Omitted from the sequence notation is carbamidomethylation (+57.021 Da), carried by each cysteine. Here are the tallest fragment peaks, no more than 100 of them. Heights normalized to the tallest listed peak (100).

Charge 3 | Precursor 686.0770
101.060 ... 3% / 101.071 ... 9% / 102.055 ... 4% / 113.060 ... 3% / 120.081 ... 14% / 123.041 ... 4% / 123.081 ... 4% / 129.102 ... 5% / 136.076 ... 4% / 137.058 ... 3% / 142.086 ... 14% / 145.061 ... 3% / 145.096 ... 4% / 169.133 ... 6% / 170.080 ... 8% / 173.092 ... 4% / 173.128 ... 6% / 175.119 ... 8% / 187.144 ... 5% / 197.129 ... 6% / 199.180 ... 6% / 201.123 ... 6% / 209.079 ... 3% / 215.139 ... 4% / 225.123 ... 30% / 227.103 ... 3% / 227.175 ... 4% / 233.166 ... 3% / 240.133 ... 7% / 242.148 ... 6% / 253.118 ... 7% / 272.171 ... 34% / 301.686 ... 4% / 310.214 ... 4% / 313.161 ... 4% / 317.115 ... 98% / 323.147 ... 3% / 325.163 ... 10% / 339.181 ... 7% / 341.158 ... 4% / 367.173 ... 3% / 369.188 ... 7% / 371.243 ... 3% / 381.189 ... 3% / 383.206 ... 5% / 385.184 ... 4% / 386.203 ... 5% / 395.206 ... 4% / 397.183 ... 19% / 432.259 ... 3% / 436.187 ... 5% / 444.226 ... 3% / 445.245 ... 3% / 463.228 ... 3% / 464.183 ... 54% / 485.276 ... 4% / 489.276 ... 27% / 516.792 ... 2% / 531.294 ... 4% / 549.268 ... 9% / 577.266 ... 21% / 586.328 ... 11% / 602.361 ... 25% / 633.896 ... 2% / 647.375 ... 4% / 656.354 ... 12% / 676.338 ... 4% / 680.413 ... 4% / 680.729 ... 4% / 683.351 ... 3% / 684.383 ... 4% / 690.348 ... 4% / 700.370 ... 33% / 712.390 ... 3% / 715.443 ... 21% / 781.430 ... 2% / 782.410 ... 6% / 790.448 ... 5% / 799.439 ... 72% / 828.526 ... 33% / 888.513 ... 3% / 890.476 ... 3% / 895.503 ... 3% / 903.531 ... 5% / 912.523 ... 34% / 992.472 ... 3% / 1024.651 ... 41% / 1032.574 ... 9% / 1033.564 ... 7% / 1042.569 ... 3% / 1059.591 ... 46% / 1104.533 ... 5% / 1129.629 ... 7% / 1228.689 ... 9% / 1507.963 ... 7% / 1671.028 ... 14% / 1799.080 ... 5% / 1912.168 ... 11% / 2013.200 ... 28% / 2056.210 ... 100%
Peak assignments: 175.119 [y1+]; 432.259 [y3+]; 489.276 [y4+]; 602.361 [y5+]; 301.686 [y5++]; 715.443 [y6+]; 828.526 [y7+]; 1024.651 [y9+]; 633.896 [y11++]; 1507.963 [y13+]; 1671.028 [y14+]; 1799.080 [y15+]; 1912.168 [y16+]; 145.061 [b1+]; 386.203 [b3+]; 549.268 [b4+]; 339.181 [b5++]; 790.448 [b6+]; 903.531 [b7+]; 1032.574 [b8+]; 516.792 [b8++]; 1129.629 [b9+]; 1228.689 [b10+]; 240.133 [b2-H2O+]; 680.413 [precursor-NH3+++]; 2056.210 [precursor+]; 310.214 [int. PVL]; 101.071 [immonium Q]; 102.055 [immonium E]; 136.076 [immonium Y]
Proposed sequence: (+43.01)-TLQYKLLEPVLLLGKER (likely)

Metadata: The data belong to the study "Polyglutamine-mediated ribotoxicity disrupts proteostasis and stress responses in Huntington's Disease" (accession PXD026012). Organisms in this study: Homo sapiens and Mus musculus. Experimental condition: method: HCD, Orbitrap MS/MS peak list (MaxQuant). The peptides come from proteins digested with trypsin. The software merged each recognised isotope cluster into one peak at charge 1.